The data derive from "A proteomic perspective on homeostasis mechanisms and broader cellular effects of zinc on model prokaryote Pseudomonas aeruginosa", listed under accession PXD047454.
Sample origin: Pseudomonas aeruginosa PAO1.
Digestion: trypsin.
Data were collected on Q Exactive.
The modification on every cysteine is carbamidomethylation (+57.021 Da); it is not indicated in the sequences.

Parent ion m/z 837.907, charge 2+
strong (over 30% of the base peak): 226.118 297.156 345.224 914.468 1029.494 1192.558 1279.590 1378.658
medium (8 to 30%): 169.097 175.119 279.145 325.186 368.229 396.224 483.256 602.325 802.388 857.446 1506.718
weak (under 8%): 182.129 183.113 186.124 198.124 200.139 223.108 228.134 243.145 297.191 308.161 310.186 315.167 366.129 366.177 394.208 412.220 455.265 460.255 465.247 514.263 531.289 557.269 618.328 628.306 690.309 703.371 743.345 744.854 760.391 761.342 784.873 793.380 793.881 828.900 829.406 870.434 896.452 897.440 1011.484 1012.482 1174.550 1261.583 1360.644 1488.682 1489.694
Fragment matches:
* 175.119 = y1 +R
* 345.224 = y3 +GL
* 460.255 = y4 +D
* 531.289 = y5 +A
* 602.325 = y6 +A
* 703.371 = y7 +T
* 760.391 = y8 +G
* 857.446 = y9 +P
* 914.468 = y10 +G
* 1029.494 = y11 +D
* 1192.558 = y12 +Y
* 1279.590 = y13 +S
* 1378.658 = y14 +V
* 1506.718 = y15 +Q
* 802.388 = y16++ +P
* 169.097 = b2 +AP
* 297.156 = b3 +Q
* 396.224 = b4 +V
* 483.256 = b5 +S
* 761.342 = b7 +YD
* 514.263 = y5-NH3
* 896.452 = y10-H2O
* 897.440 = y10-NH3
* 1011.484 = y11-H2O
* 1174.550 = y12-H2O
* 1261.583 = y13-H2O
* 1360.644 = y14-H2O
* 1489.694 = y15-NH3
* 744.854 = y15-H2O++
* 793.380 = y16-H2O++
* 793.881 = y16-NH3++
* 279.145 = b3-H2O
* 465.247 = b5-H2O
* 628.306 = b6-H2O
* 368.229 = a4
* 828.900 = prec-H2O++
* 198.124 = internal PQ-CO
* 200.139 = internal QV-CO
* 226.118 = internal PQ
* 228.134 = internal QV
* 315.167 = internal QVS
* 325.186 = internal PQV
* 366.129 = internal SYD
* 412.220 = internal PQVS
* 690.309 = internal PQVSYD
* 829.406 = prec-H2O++ isotope
* 1012.482 = y11-H2O isotope
Potential peptides: {"APQVSYDGPGTAADGLR": "near certain, 99%"}
PTMs: none; Elemental formula: C71H111N21O26; Calculated monoisotopic mass: 1673.8009 Da; Explained intensity: 94%; Protein match: Uncharacterized protein PA3922 (PA3922, Q9HX91); Organism: Pseudomonas aeruginosa; Residues the ladder does not order: G15-L16